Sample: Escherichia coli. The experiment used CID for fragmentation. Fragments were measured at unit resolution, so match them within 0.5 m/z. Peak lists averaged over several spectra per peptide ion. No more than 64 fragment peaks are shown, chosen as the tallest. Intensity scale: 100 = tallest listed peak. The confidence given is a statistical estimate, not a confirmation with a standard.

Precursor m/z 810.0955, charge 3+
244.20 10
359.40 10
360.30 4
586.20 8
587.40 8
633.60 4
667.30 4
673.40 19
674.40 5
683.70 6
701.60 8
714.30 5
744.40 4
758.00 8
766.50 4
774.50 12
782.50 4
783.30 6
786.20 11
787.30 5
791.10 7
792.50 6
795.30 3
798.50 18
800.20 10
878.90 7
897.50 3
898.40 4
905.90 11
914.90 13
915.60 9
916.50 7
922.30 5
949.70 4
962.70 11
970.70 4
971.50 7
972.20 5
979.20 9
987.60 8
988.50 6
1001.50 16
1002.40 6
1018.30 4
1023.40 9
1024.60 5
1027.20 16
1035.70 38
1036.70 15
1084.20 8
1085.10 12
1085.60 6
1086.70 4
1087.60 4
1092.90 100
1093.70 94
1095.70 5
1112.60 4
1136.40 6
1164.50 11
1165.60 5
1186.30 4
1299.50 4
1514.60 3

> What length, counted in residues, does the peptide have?
A total of 22 residues.

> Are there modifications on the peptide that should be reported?
None.

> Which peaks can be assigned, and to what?
y2+ +PK: 244.20
y3+ +D: 359.40
y5+ +NL: 586.20
y6+ +S: 673.40
y7+ +L: 786.20
y9+ +SQ: 1001.50
y10+ +Y: 1164.50
b8+: 795.30
b10+ +LD: 1023.40
b13++ +QLY: 714.30
b14+ +S: 1514.60
b14++: 758.00
b17++ +QLS: 922.30
b18++ +N: 979.20
b19++ +L: 1035.70
b20++ +D: 1092.90
y8-NH3+: 897.50
b20-H2O++: 1084.20
y6+ isotope: 674.40
y7+ isotope: 787.30
y9+ isotope: 1002.40
b10+ isotope: 1024.60
y10+ isotope: 1165.60

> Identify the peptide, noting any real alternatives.
- LKPEGQAALDQLYSQLSNLDPK, very high, 99%

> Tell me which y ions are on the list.
y2, y3, y5, y6, y7, y9 and y10.